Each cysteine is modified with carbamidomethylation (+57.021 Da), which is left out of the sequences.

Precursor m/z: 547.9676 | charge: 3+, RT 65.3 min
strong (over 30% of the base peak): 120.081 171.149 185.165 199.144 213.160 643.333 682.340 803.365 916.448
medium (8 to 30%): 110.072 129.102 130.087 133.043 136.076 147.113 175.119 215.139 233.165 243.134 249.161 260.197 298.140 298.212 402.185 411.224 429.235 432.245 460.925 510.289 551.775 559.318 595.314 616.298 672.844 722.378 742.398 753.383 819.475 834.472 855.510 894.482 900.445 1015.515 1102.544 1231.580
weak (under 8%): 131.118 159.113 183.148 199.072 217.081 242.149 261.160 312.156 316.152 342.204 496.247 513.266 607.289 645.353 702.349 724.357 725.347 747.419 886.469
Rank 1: VVVIESVLCPSHFR
Probability correct: 99%
Other possibilities: nothing close
Modifications: only the fixed ones
Elemental formula: C74H120N20O20S
Theoretical neutral mass: 1640.8708 Da
Mass error: +6.2 ppm
Matched intensity: 66%
Backbone bonds with an ion: 9 of 13
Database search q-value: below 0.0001
From protein: Actin-related protein 10 (Actr10, Q9QZB7)
Neutral mass: 1640.881 Da
Order not fixed by the main ion series: P10-F13
Identified fragments:
* 110.07 = immonium H
* 120.08 = immonium F
* 133.04 = immonium C(cam)
* 171.15 = a2
* 175.12 = y1
* 185.17 = VI-CO internal
* 199.07 = ES-H2O internal
* 199.14 = b2
* 213.16 = VI internal
* 215.14 = IE-CO internal
* 217.08 = ES internal
* 243.13 = IE internal
* 298.14 = ESV-H2O internal
* 298.21 = b3
* 316.15 = ESV internal
* 342.20 = VIE internal
* 402.19 = y6++
* 429.24 = VIES internal
* 551.78 = y9++
* 607.29 = y10-H2O++
* 616.30 = y10++
* 643.33 = y5
* 672.84 = y11++
* 722.38 = y12++
* 803.37 = y6
* 916.45 = y7
* 1015.52 = y8
* 1102.54 = y9
* 1231.58 = y10

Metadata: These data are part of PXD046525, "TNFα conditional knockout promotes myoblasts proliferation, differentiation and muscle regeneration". The material is from Mus musculus. Sample details: material: primary myoblasts; genotype: floxed control (Tnf flox); time: 2 days differentiation; extract: nuclear protein fraction. The sample was digested using trypsin. Which instrument and fragmentation? Orbitrap Exploris 480 and HCD.